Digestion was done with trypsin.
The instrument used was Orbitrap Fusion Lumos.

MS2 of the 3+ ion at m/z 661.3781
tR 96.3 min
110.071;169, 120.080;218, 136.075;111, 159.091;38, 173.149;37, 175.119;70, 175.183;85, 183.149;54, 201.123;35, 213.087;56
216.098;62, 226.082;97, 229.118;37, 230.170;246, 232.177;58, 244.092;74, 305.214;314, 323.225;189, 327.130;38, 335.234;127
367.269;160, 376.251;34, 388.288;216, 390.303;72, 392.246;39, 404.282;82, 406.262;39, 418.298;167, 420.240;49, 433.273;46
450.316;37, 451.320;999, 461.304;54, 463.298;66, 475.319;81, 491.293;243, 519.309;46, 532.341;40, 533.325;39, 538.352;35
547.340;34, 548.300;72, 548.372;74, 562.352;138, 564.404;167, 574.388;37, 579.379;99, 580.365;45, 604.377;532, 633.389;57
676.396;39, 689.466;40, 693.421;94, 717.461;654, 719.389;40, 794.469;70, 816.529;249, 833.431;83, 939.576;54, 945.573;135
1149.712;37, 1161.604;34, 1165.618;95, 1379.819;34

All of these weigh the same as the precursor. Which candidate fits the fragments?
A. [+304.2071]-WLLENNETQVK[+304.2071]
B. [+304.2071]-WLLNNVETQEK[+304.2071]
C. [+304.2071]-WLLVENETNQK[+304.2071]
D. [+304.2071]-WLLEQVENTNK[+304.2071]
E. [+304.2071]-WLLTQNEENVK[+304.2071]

Chosen: C ([+304.2071]-WLLVENETNQK[+304.2071]). Matched b and y ion counts: 4 for A, 5 for B, 9 for C, 4 for D and 4 for E.

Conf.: very strong, 99%
Peak labels:
m/z 159.091: immonium W
m/z 201.123: int VE-CO
m/z 216.098: int TN
m/z 226.082: int EN-H2O
m/z 229.118: int VE
m/z 244.092: int EN
m/z 305.214: tag ion
m/z 451.320: y1
m/z 463.298: a1
m/z 491.293: b1
m/z 562.352: y2-NH3
m/z 579.379: y2
m/z 604.377: b2
m/z 676.396: y3-NH3
m/z 689.466: a3
m/z 693.421: y3
m/z 717.461: b3
m/z 794.469: y4
m/z 816.529: b4
m/z 945.573: b5